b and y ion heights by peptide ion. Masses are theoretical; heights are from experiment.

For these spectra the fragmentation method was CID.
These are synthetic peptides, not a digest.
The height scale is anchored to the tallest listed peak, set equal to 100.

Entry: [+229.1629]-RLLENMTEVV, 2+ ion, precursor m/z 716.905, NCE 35
428.266 (2.0) [b5 2+] | 493.786 (3.0) [b6 2+] | 544.310 (9.0) [b7 2+] | 608.831 (100.0) [b8 2+] | 612.439 (2.0) [b3] | 658.366 (44.0) [b9 2+] | 741.482 (3.0) [b4] | 855.525 (2.0) [b5] | 986.565 (3.0) [b6] | 1087.613 (2.0) [b7]
1216.656 (9.0) [b8]

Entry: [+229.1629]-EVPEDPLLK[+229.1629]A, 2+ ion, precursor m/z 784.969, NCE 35
359.213 (32.6) [b1] | 447.313 (9.3) [y2] | 458.281 (37.2) [b2] | 555.334 (2.3) [b3] | 556.332 (1.6) [y8 2+] | 560.397 (7.0) [y3] | 605.866 (1.6) [y9 2+] | 673.481 (1.6) [y4] | 684.377 (8.5) [b4] | 740.445 (28.7) [b9 2+]
770.534 (100.0) [y5] | 799.404 (77.5) [b5] | 885.561 (7.0) [y6] | 1009.540 (3.1) [b7] | 1014.603 (1.6) [y7] | 1111.656 (49.6) [y8] | 1122.624 (4.7) [b8] | 1210.724 (7.0) [y9]

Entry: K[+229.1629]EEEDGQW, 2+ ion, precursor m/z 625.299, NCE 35
205.097 (6.0) [y1] | 333.156 (2.0) [y2] | 373.200 (3.0) [b4 2+] | 390.177 (2.0) [y3] | 430.714 (3.0) [b5 2+] | 459.224 (5.0) [b6 2+] | 487.308 (6.0) [b2] | 505.204 (7.0) [y4] | 523.254 (100.0) [b7 2+] | 745.393 (8.0) [b4]
763.289 (3.0) [y6] | 860.420 (8.0) [b5] | 917.441 (3.0) [b6] | 1045.500 (9.0) [b7]

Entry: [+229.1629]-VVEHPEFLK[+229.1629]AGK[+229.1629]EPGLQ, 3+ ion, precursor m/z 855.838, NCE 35
329.239 (12.6) [b1] | 347.708 (2.3) [b4 2+] | 414.235 (14.9) [y4] | 428.307 (12.6) [b2] | 460.756 (4.6) [b6 2+] | 534.290 (4.6) [b7 2+] | 543.277 (2.3) [y5] | 557.350 (42.5) [b3] | 590.832 (1.1) [b8 2+] | 693.429 (13.8) [y9 2+]
694.409 (44.8) [b4] | 749.971 (9.2) [y10 2+] | 769.461 (72.4) [b9 2+] | 791.461 (10.3) [b5] | 804.979 (39.1) [b10 2+] | 823.506 (44.8) [y11 2+] | 833.490 (17.2) [b11 2+] | 888.027 (5.7) [y12 2+] | 900.535 (4.6) [y6] | 920.504 (13.8) [b6]
936.553 (100.0) [y13 2+] | 957.557 (19.5) [y7] | 1005.083 (39.1) [y14 2+] | 1012.119 (11.5) [b12 2+] | 1028.594 (24.1) [y8] | 1067.572 (5.7) [b7] | 1069.604 (18.4) [y15 2+] | 1076.640 (57.5) [b13 2+] | 1119.138 (24.1) [y16 2+] | 1153.677 (2.3) [b15 2+]
1180.656 (6.9) [b8] | 1210.219 (3.4) [b16 2+] | 1385.852 (5.7) [y9] | 1498.936 (2.3) [y10] | 1872.099 (1.1) [y13]

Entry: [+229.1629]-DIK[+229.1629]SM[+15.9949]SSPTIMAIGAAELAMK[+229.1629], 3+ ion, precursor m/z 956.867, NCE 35
345.197 (9.0) [b1] | 346.222 (2.0) [y4 2+] | 376.276 (28.0) [y1] | 458.281 (4.0) [b2] | 507.316 (19.0) [y2] | 510.291 (1.0) [y8 2+] | 525.307 (2.0) [b5 2+] | 568.823 (2.0) [b6 2+] | 578.353 (22.0) [y3] | 602.352 (3.0) [y10 2+]
612.339 (5.0) [b7 2+] | 660.865 (3.0) [b8 2+] | 691.437 (20.0) [y4] | 711.389 (10.0) [b9 2+] | 724.414 (2.0) [y12 2+] | 767.931 (15.0) [b10 2+] | 774.938 (4.0) [y13 2+] | 815.539 (7.0) [b3] | 820.480 (23.0) [y5] | 823.465 (5.0) [y14 2+]
833.451 (42.0) [b11 2+] | 866.981 (4.0) [y15 2+] | 868.970 (88.0) [b12 2+] | 891.517 (29.0) [y6] | 902.571 (10.0) [b4] | 910.497 (8.0) [y16 2+] | 925.512 (100.0) [b13 2+] | 962.554 (6.0) [y7] | 984.014 (2.0) [y17 2+] | 989.541 (27.0) [b15 2+]
1019.576 (51.0) [y8] | 1025.060 (25.0) [b16 2+] | 1027.530 (4.0) [y18 2+] | 1049.607 (4.0) [b5] | 1089.581 (34.0) [b17 2+] | 1132.660 (16.0) [y9] | 1136.639 (2.0) [b6] | 1146.123 (32.0) [b18 2+] | 1181.642 (34.0) [b19 2+] | 1203.697 (10.0) [y10]
1206.159 (4.0) [y19 2+] | 1223.671 (7.0) [b7] | 1247.162 (11.0) [b20 2+] | 1262.701 (4.0) [y20 2+] | 1320.723 (3.0) [b8] | 1334.737 (6.0) [y11] | 1447.821 (1.0) [y12] | 1534.855 (1.0) [b10] | 1645.922 (1.0) [y14] | 1665.896 (1.0) [b11]
1736.933 (1.0) [b12]

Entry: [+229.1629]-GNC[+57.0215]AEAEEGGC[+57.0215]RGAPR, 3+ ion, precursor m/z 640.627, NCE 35
272.172 (8.2) [y2] | 278.669 (2.1) [y5 2+] | 287.192 (2.1) [b1] | 343.209 (3.1) [y3] | 387.195 (3.1) [y7 2+] | 400.230 (16.5) [y4] | 401.235 (8.2) [b2] | 415.706 (87.6) [y8 2+] | 480.227 (47.4) [y9 2+] | 556.331 (3.1) [y5]
561.265 (15.5) [b3] | 580.267 (58.7) [y11 2+] | 632.302 (100.0) [b4] | 680.307 (4.1) [y13 2+] | 716.362 (4.1) [y6] | 760.322 (1.0) [y14 2+] | 760.825 (21.7) [b12 2+] | 761.345 (53.6) [b5] | 773.384 (3.1) [y7] | 789.335 (12.4) [b13 2+]
817.344 (7.2) [y15 2+] | 824.854 (36.1) [b14 2+] | 830.405 (3.1) [y8] | 832.382 (14.4) [b6] | 873.380 (27.8) [b15 2+] | 959.448 (2.1) [y9] | 961.425 (23.7) [b7] | 1090.467 (17.5) [b8] | 1147.489 (3.1) [b9]

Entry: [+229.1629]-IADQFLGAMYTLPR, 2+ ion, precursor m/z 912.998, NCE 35
272.172 (3.0) [y2] | 343.254 (18.0) [b1] | 385.256 (3.0) [y3] | 414.291 (12.0) [b2] | 486.303 (4.0) [y4] | 529.318 (98.0) [b3] | 649.367 (9.0) [y5] | 657.377 (20.0) [b4] | 741.874 (2.0) [y13 2+] | 780.407 (10.0) [y6]
804.445 (29.0) [b5] | 851.444 (7.0) [y7] | 908.466 (5.0) [y8] | 917.529 (7.0) [b6] | 974.551 (8.0) [b7] | 1021.550 (21.0) [y9] | 1045.588 (20.0) [b8] | 1168.618 (19.0) [y10] | 1176.628 (11.0) [b9] | 1296.677 (100.0) [y11]
1339.692 (7.0) [b10] | 1411.704 (20.0) [y12] | 1440.740 (6.0) [b11] | 1482.741 (42.0) [y13] | 1553.823 (6.0) [b12] | 1650.876 (4.0) [b13]

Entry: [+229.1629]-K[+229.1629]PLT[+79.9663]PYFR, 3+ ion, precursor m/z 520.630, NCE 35
175.119 (3.0) [y1] | 294.218 (17.0) [b1 2+] | 322.187 (4.0) [y2] | 342.744 (1.0) [b2 2+] | 399.286 (8.0) [b3 2+] | 438.704 (2.0) [y6 2+] | 485.251 (1.0) [y3] | 487.231 (11.0) [y7 2+] | 489.793 (6.0) [b4 2+] | 582.303 (100.0) [y4]
587.428 (6.0) [b1] | 619.851 (8.0) [b6 2+] | 693.385 (5.0) [b7 2+] | 876.402 (2.0) [y6] | 973.454 (3.0) [y7]